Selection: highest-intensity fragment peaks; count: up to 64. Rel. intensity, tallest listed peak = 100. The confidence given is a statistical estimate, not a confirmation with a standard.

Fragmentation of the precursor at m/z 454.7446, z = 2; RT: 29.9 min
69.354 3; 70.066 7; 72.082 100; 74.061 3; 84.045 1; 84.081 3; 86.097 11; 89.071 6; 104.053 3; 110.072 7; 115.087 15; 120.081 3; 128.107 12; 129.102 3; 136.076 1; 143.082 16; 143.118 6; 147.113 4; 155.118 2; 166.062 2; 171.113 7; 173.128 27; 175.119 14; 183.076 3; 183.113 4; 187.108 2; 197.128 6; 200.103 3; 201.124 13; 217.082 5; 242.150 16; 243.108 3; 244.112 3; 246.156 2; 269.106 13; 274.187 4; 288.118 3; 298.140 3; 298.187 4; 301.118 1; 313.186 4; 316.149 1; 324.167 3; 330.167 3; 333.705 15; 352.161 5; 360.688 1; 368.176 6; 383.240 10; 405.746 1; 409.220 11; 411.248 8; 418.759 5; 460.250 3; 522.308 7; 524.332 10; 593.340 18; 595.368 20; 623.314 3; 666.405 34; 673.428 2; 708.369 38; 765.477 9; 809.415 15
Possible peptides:
1) VTDAIYAR, very high
Molecular formula: C40H65N11O13 | Calculated monoisotopic mass: 907.4763 Da | Precursor mass error: -1.9 ppm | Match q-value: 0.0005 | Stretches of unproven order: none
Peak identities: 72.082: immonium V, 708.369: y6+, 173.128: a2+, 593.340: y5+, 809.415: y7+, 175.119: y1+, 201.124: b2+, 86.097: immonium L/I, 409.220: y3+, 522.308: y4+, 217.082: int TD, 183.113: b2-H2O+, 74.061: immonium T, 298.140: b3-H2O+, 288.118: int TDA, 246.156: y2+, 316.149: b3+, 136.076: immonium Y

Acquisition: The sample analysed here came from Methylocystis hydrogenophila. Experimental condition: strain: SC2; material: cells. Protease used: trypsin. Data acquired on Q Exactive.